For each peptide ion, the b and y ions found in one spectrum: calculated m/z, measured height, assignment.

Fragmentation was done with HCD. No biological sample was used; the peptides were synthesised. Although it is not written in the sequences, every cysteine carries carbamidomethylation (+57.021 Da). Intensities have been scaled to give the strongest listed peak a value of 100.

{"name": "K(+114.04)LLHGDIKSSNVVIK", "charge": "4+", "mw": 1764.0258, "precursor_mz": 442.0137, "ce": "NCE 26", "m_z": [494.314,147.113,746.441,580.338,437.771,260.197,648.867,432.914,470.609,705.409,389.714,508.303,359.265,761.951,703.891,753.425,659.409,303.690,458.334,356.229,469.313,572.377,654.357,874.536,551.827,373.724,436.574,446.256,469.597,510.303,597.336,891.505], "relInt": [100.0,66.0,54.0,52.0,41.0,36.0,34.0,31.0,26.0,26.0,23.0,22.0,19.0,19.0,17.0,12.0,11.0,9.0,9.0,8.0,8.0,6.0,6.0,6.0,5.0,4.0,3.0,3.0,3.0,3.0,3.0,3.0], "ann": ["y9++","y1","y7","y11++","y8++","y2","y12++","y12+++","y13+++","y13++","b6++","y14+++","y3","y14++","b12++","b13++","y6","b4++","y4","b2","b3","y5","b11++","y8","y10++","y7++","b11+++","b7++","b12+++","b8++","b10++","b7"]}

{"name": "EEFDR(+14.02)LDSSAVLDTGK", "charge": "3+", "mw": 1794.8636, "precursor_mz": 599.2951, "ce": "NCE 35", "m_z": [305.182,533.293,420.209,632.361,204.134,703.398,769.396,147.113,790.430,695.862,259.092,877.463,638.349,919.416,1164.517,833.918,992.490,316.684,267.150,460.211,1093.480,804.389], "relInt": [100.0,100.0,67.0,59.0,40.0,33.0,32.0,18.0,14.0,12.0,11.0,11.0,7.0,7.0,6.0,5.0,5.0,3.0,2.0,2.0,2.0,1.0], "ann": ["y3","y5","y4","y6","y2","y7","y14++","y1","y8","y13++","b2","y9","y12++","b7","b10","y15++","y10","y6++","y5++","b7++","b9","b6"]}

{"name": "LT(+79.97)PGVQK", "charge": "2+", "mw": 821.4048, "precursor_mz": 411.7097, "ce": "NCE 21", "m_z": [528.314,295.105,709.328,264.661,147.113,275.171,431.261], "relInt": [100.0,47.0,8.0,7.0,4.0,3.0,3.0], "ann": ["y5","b2","y6","y5++","y1","y2","y4"]}

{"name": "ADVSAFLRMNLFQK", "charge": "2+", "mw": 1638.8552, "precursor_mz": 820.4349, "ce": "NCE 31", "m_z": [727.403,1365.698,1218.630,147.113,422.240,275.171,1105.546,1354.730,1493.757,286.140,677.869,936.508,1049.592,1196.661,444.209,609.819,634.353,780.407,860.462,991.503,1267.698,373.172,553.277], "relInt": [100.0,91.7,58.3,50.0,41.7,33.3,33.3,33.3,33.3,25.0,25.0,25.0,25.0,25.0,16.7,16.7,16.7,16.7,16.7,16.7,16.7,8.3,8.3], "ann": ["y12++","b12","b11","y1","y3","y2","b10","y11","b13","b3","y11++","y7","y8","y9","b5","b11++","y10++","y6","b8","b9","y10","b4","b10++"]}

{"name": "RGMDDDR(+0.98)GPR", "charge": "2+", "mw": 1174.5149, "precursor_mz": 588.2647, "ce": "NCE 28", "m_z": [690.251,486.278,460.197,575.224,329.193,601.305,716.332,175.119,904.358,1019.421,272.172,345.170,847.336,1001.411], "relInt": [100.0,47.0,28.0,27.0,22.0,14.0,12.0,4.0,4.0,4.0,3.0,1.0,1.0,1.0], "ann": ["b6","y4","b4","b5","y3","y5","y6","y1","b8","y9","y2","b3","b7","b9"]}

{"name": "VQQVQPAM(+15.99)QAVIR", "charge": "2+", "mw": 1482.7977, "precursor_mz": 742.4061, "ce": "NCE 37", "m_z": [228.134,356.193,901.492,175.119,1029.551,455.261,586.367,288.203,451.250,458.309,1128.619,387.271,733.403,804.440,1256.678], "relInt": [100.0,73.5,51.5,17.7,16.2,10.3,10.3,8.8,8.8,8.8,7.4,5.9,4.4,4.4,4.4], "ann": ["b2","b3","y8","y1","y9","b4","y5","y2","y8++","y4","y10","y3","y6","y7","y11"]}